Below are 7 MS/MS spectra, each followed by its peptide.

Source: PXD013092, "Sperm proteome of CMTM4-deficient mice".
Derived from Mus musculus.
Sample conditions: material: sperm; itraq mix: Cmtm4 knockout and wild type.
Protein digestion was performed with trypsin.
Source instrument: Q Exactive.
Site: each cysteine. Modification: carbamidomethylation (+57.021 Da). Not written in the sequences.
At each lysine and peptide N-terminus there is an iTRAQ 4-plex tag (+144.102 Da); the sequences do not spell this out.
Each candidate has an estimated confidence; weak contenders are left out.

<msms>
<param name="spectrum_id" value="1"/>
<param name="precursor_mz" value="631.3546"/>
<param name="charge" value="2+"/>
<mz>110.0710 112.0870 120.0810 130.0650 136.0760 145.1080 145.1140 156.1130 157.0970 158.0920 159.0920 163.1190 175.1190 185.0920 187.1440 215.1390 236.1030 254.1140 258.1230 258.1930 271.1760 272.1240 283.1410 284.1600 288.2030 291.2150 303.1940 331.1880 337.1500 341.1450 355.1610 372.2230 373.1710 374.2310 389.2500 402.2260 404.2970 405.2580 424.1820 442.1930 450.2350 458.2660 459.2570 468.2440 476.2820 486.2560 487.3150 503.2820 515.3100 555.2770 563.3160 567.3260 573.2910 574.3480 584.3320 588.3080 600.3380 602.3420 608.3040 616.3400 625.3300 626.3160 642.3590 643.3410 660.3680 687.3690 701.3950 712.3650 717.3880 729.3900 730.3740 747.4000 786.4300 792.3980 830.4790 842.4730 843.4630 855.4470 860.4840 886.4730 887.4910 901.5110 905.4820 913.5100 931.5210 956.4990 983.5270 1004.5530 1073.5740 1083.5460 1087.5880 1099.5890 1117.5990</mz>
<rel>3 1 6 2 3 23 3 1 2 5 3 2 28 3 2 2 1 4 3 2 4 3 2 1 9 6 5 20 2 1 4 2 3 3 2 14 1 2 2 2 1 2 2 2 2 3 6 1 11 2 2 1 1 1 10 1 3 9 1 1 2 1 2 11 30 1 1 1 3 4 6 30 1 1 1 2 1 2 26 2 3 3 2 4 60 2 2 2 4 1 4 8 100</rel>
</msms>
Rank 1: WALSPSSTLR
Est. probability: 99%
PTMs: only the fixed ones
Matched intensity: 64%
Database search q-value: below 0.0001
Peaks accounted for: 931.5210: y9, 747.4000: y7, 660.3680: y6, 175.1190: y1, 860.4840: y8, 145.1080: whole tag, 331.1880: b1, 402.2260: b2, 643.3410: y6-NH3, 515.3100: b3, 584.3320: b4-H2O, 602.3420: b4, 288.2030: y2, 487.3150: a3, 730.3740: y7-NH3, 303.1940: a1, 158.0920: y1-NH3, 913.5100: y9-H2O, 271.1760: y2-NH3, 1087.5880: b9, 254.1140: internal SPS-H2O, 729.3900: y7-H2O, 185.0920: internal SP, 272.1240: internal SPS, 159.0920: immonium W, 374.2310: a2, 373.1710: internal PSST, 486.2560: internal PSSTL, 459.2570: y4-NH3, 642.3590: y6-H2O, 476.2820: y4, 842.4730: y8-H2O, 372.2230: y3-NH3, 563.3160: y5, 157.0970: internal SP-CO, 389.2500: y3, 187.1440: internal TL-CO, 855.4470: b7-H2O, 215.1390: internal TL, 956.4990: b8-H2O, 574.3480: a4, 843.4630: y8-NH3, 112.0870: immonium R-NH3, 786.4300: b6

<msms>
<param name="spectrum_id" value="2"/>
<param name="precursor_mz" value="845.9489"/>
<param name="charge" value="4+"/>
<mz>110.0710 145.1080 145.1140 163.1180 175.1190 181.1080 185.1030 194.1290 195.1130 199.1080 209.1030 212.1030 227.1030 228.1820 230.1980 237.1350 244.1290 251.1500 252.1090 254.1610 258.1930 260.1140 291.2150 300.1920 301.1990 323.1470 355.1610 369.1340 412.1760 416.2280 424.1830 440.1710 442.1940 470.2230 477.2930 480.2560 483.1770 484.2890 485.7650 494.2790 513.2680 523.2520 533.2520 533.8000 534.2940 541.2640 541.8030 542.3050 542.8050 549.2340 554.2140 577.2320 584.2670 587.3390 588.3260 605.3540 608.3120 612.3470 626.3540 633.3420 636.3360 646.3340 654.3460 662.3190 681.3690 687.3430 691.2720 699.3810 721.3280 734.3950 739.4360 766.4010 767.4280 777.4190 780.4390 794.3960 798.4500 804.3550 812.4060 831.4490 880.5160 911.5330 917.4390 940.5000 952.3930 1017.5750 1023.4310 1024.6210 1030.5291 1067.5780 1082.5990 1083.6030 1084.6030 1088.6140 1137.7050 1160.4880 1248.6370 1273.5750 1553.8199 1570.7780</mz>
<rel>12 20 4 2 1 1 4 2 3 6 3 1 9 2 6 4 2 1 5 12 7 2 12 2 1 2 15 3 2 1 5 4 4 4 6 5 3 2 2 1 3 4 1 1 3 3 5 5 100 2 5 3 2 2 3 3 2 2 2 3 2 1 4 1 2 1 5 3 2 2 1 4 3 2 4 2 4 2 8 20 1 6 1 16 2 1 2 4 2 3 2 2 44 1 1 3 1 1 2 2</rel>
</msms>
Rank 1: IPEQSVLLLHACAHNPTGVDPRPEQWK
Est. probability: 99%
PTMs: only the fixed ones
Matched intensity: 74%
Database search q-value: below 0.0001
Peaks accounted for: 542.8050: y7++, 1084.6030: y7, 145.1080: whole tag, 831.4490: y5, 355.1610: internal PEQ, 110.0710: immonium H, 291.2150: y1, 254.1610: internal PR, 227.1030: internal PE, 258.1930: b1, 477.2930: y2, 911.5330: b7, 230.1980: a1, 199.1080: internal PT, 252.1090: internal HN, 480.2560: internal PRPE, 470.2230: internal PTGVD, 654.3460: internal PEQSVL, 442.1940: internal PEQS, 798.4500: b6, 440.1710: internal HACA, 1024.6210: b8, 780.4390: b6-H2O, 766.4010: b20+++, 699.3810: b5, 534.2940: y7-NH3++, 209.1030: internal HA, 483.1770: internal CAHN, 588.3260: y3-NH3, 605.3540: y3, 1067.5780: y7-NH3, 369.1340: internal HAC, 541.2640: internal PEQSV, 794.3960: internal PRPEQW, 681.3690: b5-H2O, 777.4190: y12++, 612.3470: b4, 608.3120: internal PRPEQ, 484.2890: b3, 1553.8199: y12, 300.1920: internal SVL, 734.3950: y4, 323.1470: internal AHN, 485.7650: y6-NH3++, 587.3390: y3-H2O, 416.2280: y5++, 181.1080: internal HA-CO, 212.1030: internal NP, 251.1500: internal LH, 494.2790: y6++, 533.8000: y7-H2O++, 1137.7050: b9

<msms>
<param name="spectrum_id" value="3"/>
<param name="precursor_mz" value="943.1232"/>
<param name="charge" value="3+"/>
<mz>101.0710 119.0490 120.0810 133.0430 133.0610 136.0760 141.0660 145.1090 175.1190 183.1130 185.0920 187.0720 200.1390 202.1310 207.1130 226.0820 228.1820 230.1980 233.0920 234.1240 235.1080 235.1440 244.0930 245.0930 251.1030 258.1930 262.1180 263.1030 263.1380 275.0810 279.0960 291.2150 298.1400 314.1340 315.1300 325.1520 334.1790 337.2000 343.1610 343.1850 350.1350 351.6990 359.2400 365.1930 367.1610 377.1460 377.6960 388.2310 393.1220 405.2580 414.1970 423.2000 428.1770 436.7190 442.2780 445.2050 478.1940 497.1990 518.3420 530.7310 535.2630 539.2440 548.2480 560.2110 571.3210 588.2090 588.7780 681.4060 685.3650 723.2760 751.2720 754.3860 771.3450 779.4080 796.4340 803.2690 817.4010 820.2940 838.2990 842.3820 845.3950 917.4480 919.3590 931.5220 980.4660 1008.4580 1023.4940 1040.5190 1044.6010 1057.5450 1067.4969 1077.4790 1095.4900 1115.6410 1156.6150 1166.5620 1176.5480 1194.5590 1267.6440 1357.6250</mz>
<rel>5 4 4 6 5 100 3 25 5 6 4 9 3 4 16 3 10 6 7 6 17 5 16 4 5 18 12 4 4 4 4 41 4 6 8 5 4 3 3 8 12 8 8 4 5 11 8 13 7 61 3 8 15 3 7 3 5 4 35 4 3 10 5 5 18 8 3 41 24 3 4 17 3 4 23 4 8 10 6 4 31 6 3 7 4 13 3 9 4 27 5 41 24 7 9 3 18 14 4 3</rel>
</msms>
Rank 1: IPSENCYSVYADQVNFDYLNK
Est. probability: 99%
PTMs: only the fixed ones
Matched intensity: 79%
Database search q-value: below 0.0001
Peaks accounted for: 136.0760: immonium Y, 405.2580: y2, 681.4060: y4, 291.2150: y1, 1077.4790: b8-H2O, 518.3420: y3, 845.3950: b6, 1057.5450: y7, 145.1090: whole tag, 685.3650: b5, 1095.4900: b8, 796.4340: y5, 571.3210: b4, 258.1930: b1, 1176.5480: b9-H2O, 235.1080: internal YA, 244.0930: internal EN, 207.1130: internal YA-CO, 428.1770: internal PSEN, 1194.5590: b9, 1008.4580: b7, 388.2310: y2-NH3, 350.1350: internal YAD, 262.1180: internal NF, 377.1460: internal NFD, 1156.6150: y8, 1040.5190: y7-NH3, 187.0720: internal AD, 817.4010: y12++, 315.1300: internal ADQ, 588.2090: internal PSENC, 233.0920: internal YS-H2O, 442.2780: b3, 133.0430: immonium C(cam), 230.1980: a1, 234.1240: internal NF-CO, 314.1340: internal PSE, 235.1440: internal VY-CO, 251.1030: internal YS, 478.1940: internal YADQ, 1067.4969: a8, 101.0710: immonium Q, 275.0810: internal NC, 980.4660: a7, 120.0810: immonium F, 751.2720: internal PSENCY, 263.1380: internal VY, 263.1030: internal FD, 279.0960: internal DY, 779.4080: y5-NH3, 1267.6440: y9-NH3, 185.0920: internal PS, 334.1790: internal VYA, 226.0820: internal EN-H2O, 414.1970: internal ADQV, 1357.6250: b10, 1166.5620: a9, 343.1610: internal DQV

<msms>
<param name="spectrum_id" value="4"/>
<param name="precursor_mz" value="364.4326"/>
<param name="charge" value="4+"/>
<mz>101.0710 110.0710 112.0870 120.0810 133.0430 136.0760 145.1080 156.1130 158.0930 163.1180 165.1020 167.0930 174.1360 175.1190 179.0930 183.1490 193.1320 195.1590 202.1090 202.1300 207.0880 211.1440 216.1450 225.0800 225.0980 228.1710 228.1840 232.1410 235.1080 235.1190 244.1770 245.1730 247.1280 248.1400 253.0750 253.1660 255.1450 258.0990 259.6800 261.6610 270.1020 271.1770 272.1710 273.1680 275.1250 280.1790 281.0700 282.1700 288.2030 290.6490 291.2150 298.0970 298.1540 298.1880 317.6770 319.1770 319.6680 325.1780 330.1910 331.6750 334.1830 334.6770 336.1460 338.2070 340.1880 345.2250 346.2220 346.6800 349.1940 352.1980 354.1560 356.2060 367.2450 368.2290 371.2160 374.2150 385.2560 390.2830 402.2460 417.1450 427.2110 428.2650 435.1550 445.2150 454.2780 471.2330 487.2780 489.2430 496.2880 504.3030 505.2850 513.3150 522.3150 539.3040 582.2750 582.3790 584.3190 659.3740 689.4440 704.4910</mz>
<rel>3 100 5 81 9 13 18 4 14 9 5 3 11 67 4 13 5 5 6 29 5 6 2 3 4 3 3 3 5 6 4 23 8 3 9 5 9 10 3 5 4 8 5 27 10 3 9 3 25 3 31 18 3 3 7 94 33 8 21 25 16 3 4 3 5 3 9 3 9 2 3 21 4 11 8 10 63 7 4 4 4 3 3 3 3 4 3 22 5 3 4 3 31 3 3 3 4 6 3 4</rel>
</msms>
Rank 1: GATDFCHHPLR
Est. probability: 99%
PTMs: only the fixed ones
Matched intensity: 60%
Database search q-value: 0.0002
Peaks accounted for: 110.0710: immonium H, 120.0810: immonium F, 175.1190: y1, 385.2560: y3, 522.3150: y4, 202.1300: b1, 273.1680: b2, 288.2030: y2, 245.1730: a2, 489.2430: b4, 330.1910: y5++, 356.2060: b3-H2O, 298.0970: internal CH, 145.1080: whole tag, 158.0930: y1-NH3, 183.1490: internal PL-CO, 368.2290: y3-NH3, 174.1360: a1, 275.1250: internal HH, 374.2150: b3, 346.2220: a3, 133.0430: immonium C(cam), 247.1280: internal HH-CO, 271.1770: y2-NH3, 659.3740: y5, 211.1440: internal PL, 235.1190: internal HP, 261.6610: y4++, 193.1320: y3++, 112.0870: immonium R-NH3, 471.2330: b4-H2O, 367.2450: y3-H2O, 270.1020: internal CH-CO, 505.2850: y4-NH3, 435.1550: internal CHH, 504.3030: y4-H2O

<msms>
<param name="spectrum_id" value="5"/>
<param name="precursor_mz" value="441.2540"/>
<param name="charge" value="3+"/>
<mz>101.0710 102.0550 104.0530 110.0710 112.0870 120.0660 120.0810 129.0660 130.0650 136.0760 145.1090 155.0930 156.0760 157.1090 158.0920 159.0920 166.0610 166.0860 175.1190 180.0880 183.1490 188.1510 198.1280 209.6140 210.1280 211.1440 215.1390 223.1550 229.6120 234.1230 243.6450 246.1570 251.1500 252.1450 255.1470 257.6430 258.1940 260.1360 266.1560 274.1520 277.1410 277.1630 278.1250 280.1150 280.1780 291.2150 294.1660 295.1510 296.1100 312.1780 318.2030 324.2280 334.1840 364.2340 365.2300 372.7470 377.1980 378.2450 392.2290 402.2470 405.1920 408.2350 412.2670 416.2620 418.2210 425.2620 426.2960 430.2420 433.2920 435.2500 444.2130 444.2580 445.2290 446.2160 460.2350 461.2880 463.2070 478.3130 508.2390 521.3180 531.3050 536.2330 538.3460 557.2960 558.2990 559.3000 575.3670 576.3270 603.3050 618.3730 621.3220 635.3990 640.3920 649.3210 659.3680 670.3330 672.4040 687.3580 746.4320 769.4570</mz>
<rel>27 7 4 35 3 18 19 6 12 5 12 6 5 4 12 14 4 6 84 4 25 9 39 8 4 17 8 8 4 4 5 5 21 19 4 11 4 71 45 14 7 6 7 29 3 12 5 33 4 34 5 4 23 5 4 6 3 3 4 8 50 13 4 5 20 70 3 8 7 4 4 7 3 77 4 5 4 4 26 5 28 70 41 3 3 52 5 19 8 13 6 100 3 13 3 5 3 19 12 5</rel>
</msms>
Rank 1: DWLQPLLHR
Est. probability: 99%
PTMs: only the fixed ones
Matched intensity: 57%
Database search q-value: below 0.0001
Peaks accounted for: 635.3990: y5, 175.1190: y1, 446.2160: b2, 260.1360: b1, 425.2620: y3, 559.3000: b3, 538.3460: y4, 110.0710: immonium H, 312.1780: y2, 295.1510: y2-NH3, 531.3050: a3, 101.0710: immonium Q, 183.1490: internal PL-CO, 251.1500: internal LH, 418.2210: a2, 687.3580: b4, 211.1440: internal PL, 159.0920: immonium W, 408.2350: y3-NH3, 618.3730: y5-NH3, 158.0920: y1-NH3, 746.4320: y6-NH3, 145.1090: whole tag, 223.1550: internal LH-CO, 461.2880: internal PLLH, 294.1660: y2-H2O, 521.3180: y4-NH3, 364.2340: internal LLH, 670.3330: b4-NH3, 318.2030: y5++, 157.1090: y1-H2O, 435.2500: p-H2O+++, 324.2280: internal PLL, 659.3680: a4, 112.0870: immonium R-NH3

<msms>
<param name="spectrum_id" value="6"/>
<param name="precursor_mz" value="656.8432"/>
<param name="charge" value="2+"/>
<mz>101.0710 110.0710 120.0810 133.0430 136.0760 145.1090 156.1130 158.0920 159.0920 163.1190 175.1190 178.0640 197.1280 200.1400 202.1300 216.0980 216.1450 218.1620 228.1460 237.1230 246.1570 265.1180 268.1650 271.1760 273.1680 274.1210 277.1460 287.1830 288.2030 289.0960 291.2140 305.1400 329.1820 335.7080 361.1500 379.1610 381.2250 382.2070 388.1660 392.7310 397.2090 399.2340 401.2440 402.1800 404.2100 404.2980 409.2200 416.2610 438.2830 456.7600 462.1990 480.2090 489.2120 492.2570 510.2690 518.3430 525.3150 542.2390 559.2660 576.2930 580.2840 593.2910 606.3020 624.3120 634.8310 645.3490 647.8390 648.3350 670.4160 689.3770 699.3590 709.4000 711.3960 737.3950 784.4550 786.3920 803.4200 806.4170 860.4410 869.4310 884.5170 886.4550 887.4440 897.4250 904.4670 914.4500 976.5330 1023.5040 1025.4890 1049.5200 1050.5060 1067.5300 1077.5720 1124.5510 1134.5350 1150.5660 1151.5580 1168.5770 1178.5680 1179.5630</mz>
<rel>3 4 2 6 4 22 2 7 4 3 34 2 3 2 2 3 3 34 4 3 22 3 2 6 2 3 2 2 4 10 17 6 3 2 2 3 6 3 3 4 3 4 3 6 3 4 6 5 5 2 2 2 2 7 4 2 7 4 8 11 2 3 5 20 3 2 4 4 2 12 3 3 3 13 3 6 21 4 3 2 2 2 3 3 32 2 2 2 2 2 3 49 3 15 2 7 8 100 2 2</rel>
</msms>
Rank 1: TYTNLCQLR
Est. probability: 99%
PTMs: only the fixed ones
Matched intensity: 60%
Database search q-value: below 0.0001
Peaks accounted for: 1067.5300: y8, 175.1190: y1, 218.1620: a1, 904.4670: y7, 145.1090: whole tag, 246.1570: b1, 803.4200: y6, 624.3120: b4, 737.3950: b5, 689.3770: y5, 576.2930: y4, 289.0960: internal CQ, 559.2660: y4-NH3, 158.0920: y1-NH3, 492.2570: b3-H2O, 402.1800: internal LCQ, 133.0430: immonium C(cam), 409.2200: b2, 271.1760: y2-NH3, 786.3920: y6-NH3, 381.2250: a2, 416.2610: y3, 606.3020: b4-H2O, 288.2030: y2, 648.3350: p-NH3++, 136.0760: immonium Y, 399.2340: y3-NH3, 647.8390: p-H2O++, 510.2690: b3, 1050.5060: y8-NH3, 329.1820: internal TNL, 237.1230: internal YT-CO, 379.1610: internal YTN, 897.4250: b6, 101.0710: immonium Q, 216.0980: internal TN, 887.4440: y7-NH3, 274.1210: internal LC, 709.4000: a5, 265.1180: internal YT, 388.1660: internal NLC, 1025.4890: b7, 886.4550: y7-H2O, 869.4310: a6, 489.2120: internal TNLC, 361.1500: internal YTN-H2O, 1049.5200: y8-H2O

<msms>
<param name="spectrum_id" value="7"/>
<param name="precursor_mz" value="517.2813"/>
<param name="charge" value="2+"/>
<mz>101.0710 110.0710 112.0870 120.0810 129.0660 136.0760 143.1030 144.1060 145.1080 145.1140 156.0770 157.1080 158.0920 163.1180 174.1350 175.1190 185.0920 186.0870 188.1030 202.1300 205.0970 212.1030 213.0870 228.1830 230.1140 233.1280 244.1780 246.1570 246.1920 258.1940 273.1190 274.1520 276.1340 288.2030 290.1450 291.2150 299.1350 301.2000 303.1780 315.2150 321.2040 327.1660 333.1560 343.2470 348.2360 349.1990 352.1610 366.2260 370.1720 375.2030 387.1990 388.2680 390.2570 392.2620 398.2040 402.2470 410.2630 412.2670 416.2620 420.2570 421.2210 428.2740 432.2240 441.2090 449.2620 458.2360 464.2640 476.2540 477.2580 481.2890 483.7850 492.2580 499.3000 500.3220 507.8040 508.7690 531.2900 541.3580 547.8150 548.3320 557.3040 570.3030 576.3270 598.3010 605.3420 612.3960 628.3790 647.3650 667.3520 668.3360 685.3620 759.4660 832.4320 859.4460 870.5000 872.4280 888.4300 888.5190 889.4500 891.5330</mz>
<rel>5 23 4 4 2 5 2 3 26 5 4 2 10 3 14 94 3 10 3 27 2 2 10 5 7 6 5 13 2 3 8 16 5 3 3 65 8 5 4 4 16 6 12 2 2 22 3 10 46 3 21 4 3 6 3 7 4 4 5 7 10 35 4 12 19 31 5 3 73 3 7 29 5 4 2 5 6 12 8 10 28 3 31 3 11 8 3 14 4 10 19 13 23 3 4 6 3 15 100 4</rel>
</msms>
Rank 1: GFQVAPDR
Est. probability: 99%
PTMs: only the fixed ones
Matched intensity: 50%
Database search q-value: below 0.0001
Peaks accounted for: 175.1190: y1, 477.2580: b3, 370.1720: y3-NH3, 576.3270: b4, 458.2360: y4, 557.3040: y5, 202.1300: b1, 145.1080: whole tag, 832.4320: y7, 349.1990: b2, 387.1990: y3, 685.3620: y6, 449.2620: a3, 321.2040: a2, 647.3650: b5, 174.1350: a1, 441.2090: y4-NH3, 548.3320: a4, 213.0870: internal PD, 668.3360: y6-NH3, 158.0920: y1-NH3, 273.1190: y2-NH3, 101.0710: immonium Q, 276.1340: internal FQ, 508.7690: p-NH3++, 112.0870: immonium R-NH3, 120.0810: immonium F, 667.3520: y6-H2O, 185.0920: internal PD-CO, 290.1450: y2, 859.4460: b7, 375.2030: internal FQV, 157.1080: y1-H2O